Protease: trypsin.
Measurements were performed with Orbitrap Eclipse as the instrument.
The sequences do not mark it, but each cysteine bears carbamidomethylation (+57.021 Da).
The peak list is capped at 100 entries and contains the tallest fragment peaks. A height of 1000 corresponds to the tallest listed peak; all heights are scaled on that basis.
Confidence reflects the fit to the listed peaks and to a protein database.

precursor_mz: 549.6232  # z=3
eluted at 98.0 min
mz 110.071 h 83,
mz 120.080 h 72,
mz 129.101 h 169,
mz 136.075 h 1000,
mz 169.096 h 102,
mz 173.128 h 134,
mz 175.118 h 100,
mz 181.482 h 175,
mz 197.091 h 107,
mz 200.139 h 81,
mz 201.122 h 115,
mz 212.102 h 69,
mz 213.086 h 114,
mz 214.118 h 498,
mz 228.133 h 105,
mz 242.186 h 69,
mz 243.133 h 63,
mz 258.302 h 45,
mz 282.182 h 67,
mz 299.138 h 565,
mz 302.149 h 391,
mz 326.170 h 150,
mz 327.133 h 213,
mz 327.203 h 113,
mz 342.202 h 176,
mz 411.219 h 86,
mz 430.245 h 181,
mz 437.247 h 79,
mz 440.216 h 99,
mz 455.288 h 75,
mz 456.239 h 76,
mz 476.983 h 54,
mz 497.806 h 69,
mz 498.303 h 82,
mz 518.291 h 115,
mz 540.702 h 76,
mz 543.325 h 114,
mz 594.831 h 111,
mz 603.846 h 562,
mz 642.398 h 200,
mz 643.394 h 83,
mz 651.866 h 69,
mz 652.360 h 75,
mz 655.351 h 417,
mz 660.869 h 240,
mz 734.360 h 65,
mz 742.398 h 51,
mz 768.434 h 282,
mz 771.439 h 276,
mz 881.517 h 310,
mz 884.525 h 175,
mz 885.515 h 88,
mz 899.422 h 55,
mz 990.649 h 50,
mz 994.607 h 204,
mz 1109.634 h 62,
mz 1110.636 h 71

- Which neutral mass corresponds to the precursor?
  From (m/z − 1.00728) × 3 we get 1645.848 Da.

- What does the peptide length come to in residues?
  13 residues in total.

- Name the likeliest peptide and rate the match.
  YYNPDLLLHTLER
Match probability: 99%
Alternatives: n/a

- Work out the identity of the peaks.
  110.071: imm(H)
136.075: imm(Y)
175.118: y1+
212.102: int(NP)
213.086: int(PD)
243.133: int(LE)
299.138: a2+
326.170: int(PDL)
327.133: b2+
342.202: int(DLL)
440.216: int(NPDL)
455.288: int(DLLL)
497.806: y8++
518.291: y4+
594.831: y10-H2O++
603.846: y10++
651.866: y11-H2O++
652.360: y11-NH3++
655.351: y5+
660.869: y11++
742.398: y12++
768.434: y6+
881.517: y7+
994.607: y8+
1109.634: y9+
1110.636: y9+ 13C

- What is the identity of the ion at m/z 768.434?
  Peak m/z 768.434 -> y6+: the last 6 residues (LHTLER), charge 1+.

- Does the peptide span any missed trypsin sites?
  No site was missed.

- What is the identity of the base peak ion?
  At m/z 136.075 the ion is imm(Y), which denotes the immonium ion of tyrosine.